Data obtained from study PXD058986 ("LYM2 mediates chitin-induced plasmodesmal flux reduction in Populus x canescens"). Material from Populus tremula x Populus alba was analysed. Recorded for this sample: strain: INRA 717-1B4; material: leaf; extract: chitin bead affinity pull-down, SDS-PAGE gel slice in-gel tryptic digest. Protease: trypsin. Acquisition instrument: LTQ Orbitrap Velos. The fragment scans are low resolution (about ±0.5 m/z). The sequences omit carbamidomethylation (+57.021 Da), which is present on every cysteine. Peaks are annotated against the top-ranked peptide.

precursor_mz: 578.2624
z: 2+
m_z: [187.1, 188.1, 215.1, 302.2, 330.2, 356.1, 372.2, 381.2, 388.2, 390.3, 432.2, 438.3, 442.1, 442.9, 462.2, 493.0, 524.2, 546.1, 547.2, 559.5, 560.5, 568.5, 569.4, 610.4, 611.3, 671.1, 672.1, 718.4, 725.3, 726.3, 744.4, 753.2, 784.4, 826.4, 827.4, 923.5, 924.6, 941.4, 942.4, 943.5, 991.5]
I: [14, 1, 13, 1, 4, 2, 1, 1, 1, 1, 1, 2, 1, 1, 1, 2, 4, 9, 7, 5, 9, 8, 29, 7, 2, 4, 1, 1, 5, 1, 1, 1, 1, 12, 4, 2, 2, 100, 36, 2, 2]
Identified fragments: y3+ +YAK (381.2), y4+ +G (438.3), y6+ +GD (610.4), y7+ +D (725.3), y8+ +T (826.4), y9+ +D (941.4), b2+ +TI (215.1), b3+ +D (330.2), b5+ +TD (546.1), y9-H2O+ (923.5), a2+ (187.1), p-H2O++ (569.4), y6+ iso1 (611.3), y7+ iso1 (726.3), y8+ iso1 (827.4), y9+ iso1 (942.4)
Peptide candidates:
#1 TIDTDGDGYAK: firm
Modified residues: none
Chemical formula: C48H74N12O21
Monoisotopic mass: 1154.5091 Da
Cleavages seen: 6 of 10
Observed mass: 1154.510 Da
Stretches of unproven order: T1-I2, G6-D7, Y9-K11